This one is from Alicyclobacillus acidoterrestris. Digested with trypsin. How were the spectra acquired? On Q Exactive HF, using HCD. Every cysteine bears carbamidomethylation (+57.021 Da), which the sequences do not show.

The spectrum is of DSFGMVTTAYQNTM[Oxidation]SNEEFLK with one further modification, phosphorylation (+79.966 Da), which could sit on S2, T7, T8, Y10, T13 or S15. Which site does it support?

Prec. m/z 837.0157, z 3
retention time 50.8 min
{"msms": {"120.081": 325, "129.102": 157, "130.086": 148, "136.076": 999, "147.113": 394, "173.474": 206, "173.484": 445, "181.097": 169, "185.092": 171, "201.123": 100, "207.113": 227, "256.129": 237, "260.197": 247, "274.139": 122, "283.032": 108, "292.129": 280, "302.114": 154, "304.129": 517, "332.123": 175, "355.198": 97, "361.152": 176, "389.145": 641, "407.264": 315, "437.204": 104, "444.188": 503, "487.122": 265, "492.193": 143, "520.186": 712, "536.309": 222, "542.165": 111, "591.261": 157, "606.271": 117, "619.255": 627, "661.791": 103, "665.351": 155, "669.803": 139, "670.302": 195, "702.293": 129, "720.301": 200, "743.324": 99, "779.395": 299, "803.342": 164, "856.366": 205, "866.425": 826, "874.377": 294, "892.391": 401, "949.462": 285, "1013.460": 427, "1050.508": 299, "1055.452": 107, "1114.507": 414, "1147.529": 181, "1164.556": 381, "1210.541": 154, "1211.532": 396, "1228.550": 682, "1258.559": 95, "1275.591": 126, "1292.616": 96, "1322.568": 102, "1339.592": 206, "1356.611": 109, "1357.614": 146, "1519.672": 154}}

A modification at S2 accounts for b2 at 283.032 and b4 at 487.122, whereas one at T7 does not. The ions b2 at 283.032 and b4 at 487.122 fit S2 and not T8. Putting the modification on S2 matches b2 at 283.032, b4 at 487.122 and y12 at 1519.672; putting it on Y10 does not. The site is S2: DS[Phospho]FGMVTTAYQNTM[Oxidation]SNEEFLK.

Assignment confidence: high
Labelled peaks:
mz,ion
120.081,imm. F
129.102,y1-H2O
130.086,y1-NH3
136.076,imm. Y
147.113,y1
201.123,internal VT
256.129,internal TTA-H2O
260.197,y2
274.139,internal TTA
283.032,b2
292.129,internal YQ
332.123,b3-H3PO4
389.145,b4-H3PO4
407.264,y3
437.204,internal TTAY
487.122,b4
520.186,b5-H3PO4
536.309,y4
606.271,y10-NH3^2
619.255,b6-H3PO4
665.351,y5
669.803,y11-H2O^2
670.302,y11-NH3^2
720.301,b7-H3PO4
779.395,y6
866.425,y7
892.391,b9-H3PO4
949.462,y8-CH4SO
1013.460,y8
1050.508,y9-CH4SO
1055.452,b10-H3PO4
1114.507,y9
1164.556,y10-CH4SO
1210.541,y10-H2O
1211.532,y10-NH3
1228.550,y10
1292.616,y11-CH4SO
1339.592,y11-NH3
1356.611,y11
1357.614,y11 iso1
1519.672,y12